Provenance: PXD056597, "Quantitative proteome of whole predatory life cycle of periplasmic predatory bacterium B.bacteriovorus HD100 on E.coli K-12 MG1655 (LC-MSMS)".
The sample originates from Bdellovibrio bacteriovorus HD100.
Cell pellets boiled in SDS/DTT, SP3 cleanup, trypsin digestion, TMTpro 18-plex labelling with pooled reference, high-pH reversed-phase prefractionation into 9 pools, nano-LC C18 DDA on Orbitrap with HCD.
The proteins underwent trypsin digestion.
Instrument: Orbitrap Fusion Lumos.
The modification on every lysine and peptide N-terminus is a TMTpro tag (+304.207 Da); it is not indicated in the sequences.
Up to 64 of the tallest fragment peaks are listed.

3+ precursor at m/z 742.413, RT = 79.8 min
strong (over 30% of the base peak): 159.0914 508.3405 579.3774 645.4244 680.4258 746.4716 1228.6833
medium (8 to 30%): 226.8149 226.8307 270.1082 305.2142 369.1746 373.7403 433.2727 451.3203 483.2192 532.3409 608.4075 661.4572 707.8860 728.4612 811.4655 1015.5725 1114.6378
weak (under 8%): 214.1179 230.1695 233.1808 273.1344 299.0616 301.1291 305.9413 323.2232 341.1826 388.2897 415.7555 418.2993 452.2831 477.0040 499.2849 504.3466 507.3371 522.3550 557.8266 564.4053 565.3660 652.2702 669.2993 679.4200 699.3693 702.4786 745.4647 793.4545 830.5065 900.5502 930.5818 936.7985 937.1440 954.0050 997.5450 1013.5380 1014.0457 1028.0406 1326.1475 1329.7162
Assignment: QVLTPGDVNWMTAGK (0.99)
Modified residues: only the fixed ones
Chemical formula: C87[13C]14H163N21[15N]4O28S
Backbone bonds with an ion: 13 of 14
Source protein: Putative pirin-related protein (Bd1232, Q6MNL6)
Protein's organism: Bdellovibrio bacteriovorus
Precursor neutral mass: 2224.217 Da
Order not shown by the fragments: P5-G6
Peak labels: {"Imm-W": 159.0914, "internal-VN": 214.1179, "internal-PGD": 270.1082, "internal-NW-CO": 273.1344, "internal-NW": 301.1291, "cleaved tag": 305.2142, "internal-PGDV": 369.1746, "b1": 433.2727, "y1": 451.3203, "internal-PGDVN": 483.2192, "a2": 504.3466, "y2": 508.3405, "b2": 532.3409, "y3": 579.3774, "b3": 645.4244, "internal-PGDVNW": 669.2993, "y4": 680.4258, "b4-H2O": 728.4612, "b4": 746.4716, "y5-H2O": 793.4545, "y5": 811.4655, "b6": 900.5502, "y6": 997.5450, "b7": 1015.5725, "b8": 1114.6378, "b9": 1228.6833}